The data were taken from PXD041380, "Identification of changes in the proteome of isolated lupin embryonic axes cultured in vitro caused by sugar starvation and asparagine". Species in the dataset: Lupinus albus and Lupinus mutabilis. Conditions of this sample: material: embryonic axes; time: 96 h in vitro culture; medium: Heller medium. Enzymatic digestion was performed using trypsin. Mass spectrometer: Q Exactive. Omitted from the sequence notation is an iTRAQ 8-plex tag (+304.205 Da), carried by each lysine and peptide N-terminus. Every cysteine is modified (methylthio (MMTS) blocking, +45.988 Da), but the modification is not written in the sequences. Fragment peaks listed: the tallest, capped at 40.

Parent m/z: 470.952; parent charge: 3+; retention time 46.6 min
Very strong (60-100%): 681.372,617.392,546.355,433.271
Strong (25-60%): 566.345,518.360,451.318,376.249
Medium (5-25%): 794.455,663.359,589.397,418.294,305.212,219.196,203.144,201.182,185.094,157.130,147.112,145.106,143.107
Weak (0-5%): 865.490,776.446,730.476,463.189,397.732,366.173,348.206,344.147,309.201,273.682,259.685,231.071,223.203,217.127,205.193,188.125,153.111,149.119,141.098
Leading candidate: AGIALN(deam)DK
Estimated probability: 0.99
Chemical formula: C48[13C]14H107N15[15N]2O19 | Theoretical neutral mass: 1409.8340 Da | Intensity explained: 76% | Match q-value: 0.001 | Neutral mass: 1409.834 Da | Residues whose order the peaks leave open: none
Interpreted peaks:
- 305.212: tag ion
- 344.147: int(LN(deam)D)
- 376.249: b1
- 397.732: y4^2
- 433.271: b2
- 451.318: y1
- 518.360: a3
- 546.355: b3
- 566.345: y2
- 589.397: a4
- 617.392: b4
- 663.359: y3-H2O
- 681.372: y3
- 730.476: b5
- 776.446: y4-H2O
- 794.455: y4
- 865.490: y5